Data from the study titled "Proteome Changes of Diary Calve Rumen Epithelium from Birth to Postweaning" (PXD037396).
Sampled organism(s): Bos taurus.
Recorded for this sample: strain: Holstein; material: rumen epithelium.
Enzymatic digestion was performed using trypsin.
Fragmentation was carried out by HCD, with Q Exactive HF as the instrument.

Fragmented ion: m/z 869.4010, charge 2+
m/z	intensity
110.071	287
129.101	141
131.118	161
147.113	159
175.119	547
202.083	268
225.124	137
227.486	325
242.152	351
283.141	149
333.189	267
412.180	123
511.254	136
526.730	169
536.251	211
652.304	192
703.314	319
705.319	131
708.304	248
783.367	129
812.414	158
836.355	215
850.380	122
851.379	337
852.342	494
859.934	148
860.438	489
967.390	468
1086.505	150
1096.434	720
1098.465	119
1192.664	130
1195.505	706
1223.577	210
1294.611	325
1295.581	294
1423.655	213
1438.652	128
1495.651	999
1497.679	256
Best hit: NSIEAHMEAVHADWK (highly likely, 95%)
Elemental formula: C75H112N22O24S
Mass error: -3.8 ppm
Bond coverage: 7 of 14
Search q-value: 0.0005
Source protein: Periplakin (PPL, F1N2K8)
Position in protein: 400-414
Precursor neutral mass: 1736.787 Da
Order taken from the database: N1-S2, M7-D13
Peak annotations: 110.07: imm. H; 129.10: y1-H2O+; 147.11: y1+; 202.08: b2+; 333.19: y2+; 652.30: b6+; 703.31: b13++; 1086.51: y9+; 1223.58: y10+; 1294.61: y11+; 1423.66: y12+
Likely interfering peptide: IQGGSVVEMQGDEMTR, charge 2, m/z 868.90; its peaks: 175.12: y1+; 242.15: b2+; 536.25: y4+; 708.30: y6+; 836.36: y7+; 1195.51: y10+; 1495.65: y14+